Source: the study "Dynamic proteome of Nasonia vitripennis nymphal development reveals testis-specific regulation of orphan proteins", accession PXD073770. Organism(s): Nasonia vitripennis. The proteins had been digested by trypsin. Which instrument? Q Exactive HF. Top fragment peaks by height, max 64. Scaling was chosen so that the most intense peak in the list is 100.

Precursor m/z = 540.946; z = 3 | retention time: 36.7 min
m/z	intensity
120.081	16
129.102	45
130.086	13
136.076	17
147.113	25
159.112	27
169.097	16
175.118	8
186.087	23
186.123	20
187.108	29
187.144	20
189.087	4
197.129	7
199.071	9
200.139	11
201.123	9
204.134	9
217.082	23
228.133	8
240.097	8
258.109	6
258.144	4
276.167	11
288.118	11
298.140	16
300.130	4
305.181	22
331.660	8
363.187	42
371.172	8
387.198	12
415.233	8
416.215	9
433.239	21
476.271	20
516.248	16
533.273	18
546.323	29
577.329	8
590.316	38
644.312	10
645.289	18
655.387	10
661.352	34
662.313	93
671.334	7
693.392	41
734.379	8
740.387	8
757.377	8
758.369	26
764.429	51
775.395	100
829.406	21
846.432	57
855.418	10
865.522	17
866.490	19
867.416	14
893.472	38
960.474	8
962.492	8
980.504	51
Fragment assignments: 147.113 y1; 363.187 y3; 476.271 y4; 590.316 y5; 661.352 y6; 276.167 b2; 533.273 b4; 662.313 b5; 331.660 b5^2+; 775.395 b6; 846.432 b7; 960.474 b8; 129.102 y1-18; 130.086 y1-17; 258.144 y2-18; 387.198 b3-18; 516.248 b4-17; 644.312 b5-18; 645.289 b5-17; 757.377 b6-18; 758.369 b6-17; 829.406 b7-17; 186.087 AN internal; 189.087 SE-28 internal; 199.071 SE-18 internal; 200.139 NI-28 internal; 201.123 IS internal; 217.082 SE internal; 228.133 NI internal; 240.097 EQ-18 internal; 258.109 EQ internal; 300.130 NAN internal; 120.081 imm F
Peptide call: KFEQELANANISEK
Probability correct: 0.99
Molecular formula: C70H113N19O25
Calculated mass: 1619.8155 Da
Explained intensity: 57%
Cleavages seen: 10 of 13
Protein match: MICOS complex subunit MIC60 (100123668, A0A7M7LUE4)
Location: 345-358
Precursor neutral mass: 1619.816 Da
Order taken from the database: K1-F2, E3-Q4, S12-E13
Likely interfering peptide: VSEAFIQTGK/2 at m/z 540.29, with 187.108 b2; 204.134 y2; 305.181 y3; 433.239 y4; 546.323 y5; 693.392 y6; 764.429 y7; 893.472 y8; 980.504 y9